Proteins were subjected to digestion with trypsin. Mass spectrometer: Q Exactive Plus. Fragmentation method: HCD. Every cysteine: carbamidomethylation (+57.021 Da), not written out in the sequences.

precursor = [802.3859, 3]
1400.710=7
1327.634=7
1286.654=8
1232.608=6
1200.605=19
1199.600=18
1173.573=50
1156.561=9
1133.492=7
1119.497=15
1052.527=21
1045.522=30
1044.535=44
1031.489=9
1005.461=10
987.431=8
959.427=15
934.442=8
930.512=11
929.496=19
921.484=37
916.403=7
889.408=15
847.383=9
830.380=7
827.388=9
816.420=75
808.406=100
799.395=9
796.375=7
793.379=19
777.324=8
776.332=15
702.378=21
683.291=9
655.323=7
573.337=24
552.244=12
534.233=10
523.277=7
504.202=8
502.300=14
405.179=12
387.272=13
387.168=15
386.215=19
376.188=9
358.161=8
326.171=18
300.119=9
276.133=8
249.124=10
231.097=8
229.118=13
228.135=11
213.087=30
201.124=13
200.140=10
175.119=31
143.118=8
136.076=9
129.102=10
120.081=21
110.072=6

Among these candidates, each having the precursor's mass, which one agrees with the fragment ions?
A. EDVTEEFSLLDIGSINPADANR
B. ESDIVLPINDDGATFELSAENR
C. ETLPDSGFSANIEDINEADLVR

ETLPDSGFSANIEDINEADLVR, listed as C.

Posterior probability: 99%
Labelled peaks: 120.081 [imm(F)]; 175.119 [y1]; 200.140 [internal NI-CO]; 201.124 [internal DI-CO]; 213.087 [b2-H2O]; 228.135 [internal NI]; 229.118 [internal DI]; 231.097 [b2]; 300.119 [internal PDS]; 326.171 [b3-H2O]; 358.161 [internal IED]; 387.272 [y3]; 502.300 [y4]; 573.337 [y5]; 702.378 [y6]; 796.375 [parent-H2O+++]; 799.395 [y7-NH3]; 816.420 [y7]; 847.383 [b8]; 916.403 [b9-H2O]; 929.496 [y8]; 987.431 [b10-H2O]; 1005.461 [b10]; 1031.489 [y19++]; 1044.535 [y9]; 1119.497 [b11]; 1156.561 [y10-NH3]; 1173.573 [y10]; 1286.654 [y11]; 1400.710 [y12]